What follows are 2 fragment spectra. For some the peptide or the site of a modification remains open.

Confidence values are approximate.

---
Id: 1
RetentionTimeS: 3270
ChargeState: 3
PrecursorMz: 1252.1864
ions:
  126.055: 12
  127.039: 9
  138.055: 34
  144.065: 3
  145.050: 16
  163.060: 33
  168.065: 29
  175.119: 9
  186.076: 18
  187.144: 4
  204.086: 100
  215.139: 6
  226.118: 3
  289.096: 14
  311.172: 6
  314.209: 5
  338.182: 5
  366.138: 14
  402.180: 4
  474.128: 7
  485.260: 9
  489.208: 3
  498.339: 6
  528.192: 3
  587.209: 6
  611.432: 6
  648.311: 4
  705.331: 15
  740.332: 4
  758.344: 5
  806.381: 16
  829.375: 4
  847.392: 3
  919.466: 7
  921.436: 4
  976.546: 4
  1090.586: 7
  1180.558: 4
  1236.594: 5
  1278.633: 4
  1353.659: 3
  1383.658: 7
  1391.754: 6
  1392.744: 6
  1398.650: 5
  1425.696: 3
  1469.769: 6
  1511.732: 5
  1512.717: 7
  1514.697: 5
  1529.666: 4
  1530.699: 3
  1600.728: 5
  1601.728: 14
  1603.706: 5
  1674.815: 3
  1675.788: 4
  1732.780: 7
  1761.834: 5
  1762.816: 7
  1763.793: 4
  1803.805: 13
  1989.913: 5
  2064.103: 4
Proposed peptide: not identified

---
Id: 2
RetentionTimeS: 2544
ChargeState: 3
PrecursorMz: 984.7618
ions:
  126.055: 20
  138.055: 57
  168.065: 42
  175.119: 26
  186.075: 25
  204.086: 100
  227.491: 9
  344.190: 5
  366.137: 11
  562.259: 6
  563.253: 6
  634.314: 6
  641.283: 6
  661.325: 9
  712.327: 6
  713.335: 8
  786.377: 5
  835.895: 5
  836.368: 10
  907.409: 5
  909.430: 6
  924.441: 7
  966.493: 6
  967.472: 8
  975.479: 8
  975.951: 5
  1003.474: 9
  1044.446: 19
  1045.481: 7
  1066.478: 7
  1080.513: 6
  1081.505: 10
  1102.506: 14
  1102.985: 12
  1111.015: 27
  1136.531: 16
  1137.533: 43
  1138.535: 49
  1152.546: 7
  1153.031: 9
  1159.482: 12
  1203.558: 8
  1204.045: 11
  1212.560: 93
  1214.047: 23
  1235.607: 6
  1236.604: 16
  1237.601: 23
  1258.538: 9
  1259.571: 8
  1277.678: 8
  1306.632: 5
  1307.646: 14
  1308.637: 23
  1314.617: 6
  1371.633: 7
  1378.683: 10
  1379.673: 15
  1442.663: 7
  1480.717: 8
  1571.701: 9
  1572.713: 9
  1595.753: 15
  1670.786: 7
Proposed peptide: TN[+730.2644]STFVEALVDHAKEEC[+57.0215]DR as its M+1 isotope - 90%
Explained intensity: 51%
Fragment assignments: 175.119 -> y1 +R | 836.368 -> y6 | 907.409 -> y7 +A | 1044.446 -> y8 +H | 1159.482 -> y9 +D | 1258.538 -> y10 +V | 1371.633 -> y11 +L | 1442.663 -> y12 +A | 1571.701 -> y13 +E | 1670.786 -> y14 +V | 835.895 -> y14^2+ | 909.430 -> y15^2+ +F | 1003.474 -> y17^2+ +ST | 1314.617 -> b12 | 713.335 -> y12-NH3^2+ | 138.055 -> HexNAc fragment oxonium | 168.065 -> HexNAc-2H2O oxonium | 186.075 -> HexNAc-H2O oxonium | 204.086 -> HexNAc oxonium | 366.137 -> HexHexNAc oxonium | 1111.015 -> Y0^2+ | 1212.560 -> Y1^2+ | 1572.713 -> y13 isotope

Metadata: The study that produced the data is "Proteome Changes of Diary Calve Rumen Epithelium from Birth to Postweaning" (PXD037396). The sample was obtained from Bos taurus. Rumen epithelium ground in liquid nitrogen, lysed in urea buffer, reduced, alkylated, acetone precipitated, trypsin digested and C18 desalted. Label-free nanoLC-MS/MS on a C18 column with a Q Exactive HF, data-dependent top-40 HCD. The sample: strain: Holstein; material: rumen epithelium. Protein cleavage by trypsin. Spectra were acquired by HCD fragmentation; the instrument was Q Exactive HF.